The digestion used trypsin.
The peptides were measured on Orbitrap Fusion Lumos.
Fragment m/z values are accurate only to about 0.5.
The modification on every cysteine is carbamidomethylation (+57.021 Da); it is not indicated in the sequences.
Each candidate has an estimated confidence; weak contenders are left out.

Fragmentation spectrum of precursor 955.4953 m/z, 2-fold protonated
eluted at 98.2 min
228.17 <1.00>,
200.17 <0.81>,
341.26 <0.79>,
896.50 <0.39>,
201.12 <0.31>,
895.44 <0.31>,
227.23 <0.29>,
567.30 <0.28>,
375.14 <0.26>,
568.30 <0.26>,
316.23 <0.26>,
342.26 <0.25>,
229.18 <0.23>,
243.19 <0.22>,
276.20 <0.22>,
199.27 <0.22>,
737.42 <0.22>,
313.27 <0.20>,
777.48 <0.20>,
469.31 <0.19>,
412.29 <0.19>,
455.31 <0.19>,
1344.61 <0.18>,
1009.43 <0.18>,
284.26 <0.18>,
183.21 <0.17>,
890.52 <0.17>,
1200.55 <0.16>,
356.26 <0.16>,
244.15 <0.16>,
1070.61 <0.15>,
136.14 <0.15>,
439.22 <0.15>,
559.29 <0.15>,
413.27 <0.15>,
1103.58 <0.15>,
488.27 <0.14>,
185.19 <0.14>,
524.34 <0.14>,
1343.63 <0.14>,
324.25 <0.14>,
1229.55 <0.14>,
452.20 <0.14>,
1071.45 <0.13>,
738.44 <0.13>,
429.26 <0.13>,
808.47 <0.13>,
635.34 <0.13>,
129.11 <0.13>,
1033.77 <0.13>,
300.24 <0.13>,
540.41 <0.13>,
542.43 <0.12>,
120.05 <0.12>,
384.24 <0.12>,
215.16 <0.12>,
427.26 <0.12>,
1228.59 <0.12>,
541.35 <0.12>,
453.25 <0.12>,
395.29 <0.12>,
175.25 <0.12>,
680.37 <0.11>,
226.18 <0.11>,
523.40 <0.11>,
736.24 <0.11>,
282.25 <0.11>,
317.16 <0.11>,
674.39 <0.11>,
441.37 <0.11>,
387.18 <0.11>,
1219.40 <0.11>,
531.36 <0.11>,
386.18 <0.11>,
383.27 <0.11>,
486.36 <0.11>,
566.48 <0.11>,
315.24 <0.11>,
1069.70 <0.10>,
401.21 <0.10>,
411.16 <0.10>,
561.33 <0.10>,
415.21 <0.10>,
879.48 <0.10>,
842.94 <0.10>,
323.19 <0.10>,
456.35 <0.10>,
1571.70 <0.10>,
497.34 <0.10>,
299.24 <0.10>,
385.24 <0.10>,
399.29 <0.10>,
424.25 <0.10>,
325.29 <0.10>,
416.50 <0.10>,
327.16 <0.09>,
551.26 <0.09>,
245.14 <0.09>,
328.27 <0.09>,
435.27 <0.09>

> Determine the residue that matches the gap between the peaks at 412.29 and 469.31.
The distance between the peaks is 57.02, which fits the residue mass of glycine (G), 57.02.

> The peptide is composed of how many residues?
19 residues.

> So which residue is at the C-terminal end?
Lysine, i.e. K.

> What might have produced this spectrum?
NLIAGVNGYISAGIGAYEK, fairly confident

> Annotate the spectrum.
276.20 (y2 +EK), 439.22 (y3 +Y), 567.30 (y5 +GA), 680.37 (y6 +I), 737.42 (y7 +G), 808.47 (y8 +A), 895.44 (y9 +S), 1228.59 (y12 +GYI), 228.17 (b2 +NL), 341.26 (b3 +I), 412.29 (b4 +A), 469.31 (b5 +G), 129.11 (y1-H2O), 323.19 (b3-H2O), 324.25 (b3-NH3), 395.29 (b4-NH3), 452.20 (b5-NH3), 551.26 (b6-NH3), 200.17 (a2), 313.27 (a3), 384.24 (a4), 441.37 (a5), 540.41 (a6), 136.14 (imm. Y), 738.44 (y7 iso1)

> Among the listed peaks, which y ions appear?
y2, y3, y5, y6, y7, y8, y9 and y12.